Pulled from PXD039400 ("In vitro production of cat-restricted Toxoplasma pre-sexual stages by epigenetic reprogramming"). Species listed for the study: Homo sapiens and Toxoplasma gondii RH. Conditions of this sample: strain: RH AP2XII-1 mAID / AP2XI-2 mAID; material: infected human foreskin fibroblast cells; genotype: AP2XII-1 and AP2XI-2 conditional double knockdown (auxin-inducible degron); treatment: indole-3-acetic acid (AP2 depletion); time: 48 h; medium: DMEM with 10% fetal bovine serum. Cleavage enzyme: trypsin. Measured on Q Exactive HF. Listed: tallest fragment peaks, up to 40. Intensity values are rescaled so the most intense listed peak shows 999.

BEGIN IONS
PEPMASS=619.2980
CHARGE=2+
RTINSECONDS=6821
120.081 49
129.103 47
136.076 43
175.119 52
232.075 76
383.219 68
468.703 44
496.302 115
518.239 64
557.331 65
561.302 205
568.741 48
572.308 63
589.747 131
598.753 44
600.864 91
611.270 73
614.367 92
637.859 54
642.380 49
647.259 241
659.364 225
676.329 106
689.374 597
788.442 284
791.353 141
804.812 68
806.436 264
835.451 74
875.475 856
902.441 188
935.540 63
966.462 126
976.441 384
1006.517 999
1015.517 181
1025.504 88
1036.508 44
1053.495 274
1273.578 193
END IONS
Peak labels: 175.119 y1 +R, 689.374 y6, 788.442 y7 +V, 875.475 y8 +S, 1006.517 y9 +M, 232.075 b2 +AC(cam)
Interpretation: AC(cam)MSVAGSLWR (99%)
Mods: carbamidomethylation on C2; Chemical formula: C52H84N16O15S2; Theoretical neutral mass: 1236.5743 Da; Backbone bonds with an ion: 5 of 10; Precursor neutral mass: 1236.581 Da